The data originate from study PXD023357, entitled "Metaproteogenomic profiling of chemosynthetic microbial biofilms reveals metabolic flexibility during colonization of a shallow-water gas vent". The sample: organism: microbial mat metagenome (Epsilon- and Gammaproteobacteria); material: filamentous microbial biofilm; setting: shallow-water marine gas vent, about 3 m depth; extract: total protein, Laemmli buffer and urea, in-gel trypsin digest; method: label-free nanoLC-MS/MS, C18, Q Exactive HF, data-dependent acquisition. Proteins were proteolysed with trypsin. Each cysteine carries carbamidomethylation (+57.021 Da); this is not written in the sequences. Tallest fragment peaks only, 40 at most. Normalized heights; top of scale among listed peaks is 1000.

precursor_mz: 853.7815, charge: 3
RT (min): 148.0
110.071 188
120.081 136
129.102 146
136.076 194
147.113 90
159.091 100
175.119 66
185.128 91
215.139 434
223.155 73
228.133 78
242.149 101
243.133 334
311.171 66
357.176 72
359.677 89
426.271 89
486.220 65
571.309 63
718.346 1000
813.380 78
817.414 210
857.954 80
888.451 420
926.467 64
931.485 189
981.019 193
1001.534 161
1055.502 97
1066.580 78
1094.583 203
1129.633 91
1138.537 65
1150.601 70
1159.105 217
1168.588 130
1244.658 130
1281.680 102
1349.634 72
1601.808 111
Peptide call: IEEGGIVFIDEIDKIAVPANSSSR (confidence 99%)
Modifications: none; Chemical formula: C112H183N29O39; Share of listed intensity explained: 71%; Order not shown by the fragments: I1-E2, D10-I12, P18-S23
Annotation:
ion	m/z
y_1	175.119
y_7	718.346
y_7++	359.677
y_8	817.414
y_9	888.451
y_10	1001.534
y_11	1129.633
y_12	1244.658
y_15	1601.808
y_16++	857.954
y_17++	931.485
y_18++	981.019
y_21++	1094.583
y_22++	1159.105
b_2	243.133
b_5	486.220
y_22-NH3++	1150.601
a_2	215.139
internal IA	185.128
internal GGI	228.133
internal EGGI	357.176
F immonium	120.081